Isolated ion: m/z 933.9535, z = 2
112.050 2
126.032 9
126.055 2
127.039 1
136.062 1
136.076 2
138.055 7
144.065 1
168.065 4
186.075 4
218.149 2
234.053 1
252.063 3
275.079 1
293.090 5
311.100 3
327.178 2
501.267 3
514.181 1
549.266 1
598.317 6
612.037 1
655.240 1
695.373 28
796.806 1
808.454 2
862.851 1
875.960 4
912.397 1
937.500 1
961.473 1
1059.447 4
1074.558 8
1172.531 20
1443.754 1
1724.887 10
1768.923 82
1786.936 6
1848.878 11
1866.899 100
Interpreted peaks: 218.149 -> y2, 501.267 -> y5, 598.317 -> y6, 695.373 -> y7, 808.454 -> y8, 937.500 -> y9, 1059.447 -> b9, 1172.531 -> b10, 327.178 -> b3-H3PO4, 912.397 -> b8-H2O, 961.473 -> b9-H3PO4, 1074.558 -> b10-H3PO4, 1866.899 -> parent, 549.266 -> int(PPPGEA)
Call: RTS(ph)ASFSIELPPPGEAK (confidence 30%); else RTSAS(ph)FSIELPPPGEAK (confidence 30%); else RTSASFS(ph)IELPPPGEAK (confidence 20%); else RT(ph)SASFSIELPPPGEAK (confidence 10%)
The doubt is over which residue is modified.
Protein's organism: Exaiptasia diaphana

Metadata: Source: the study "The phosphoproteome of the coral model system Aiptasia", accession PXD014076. The sample analysed here came from Exaiptasia diaphana. Conditions of this sample: material: whole anemones; extract: TiO2 phosphopeptide enrichment after high pH fractionation. Proteolysis was carried out with trypsin. Fragments with a clear isotope pattern were recalculated as singly charged ions.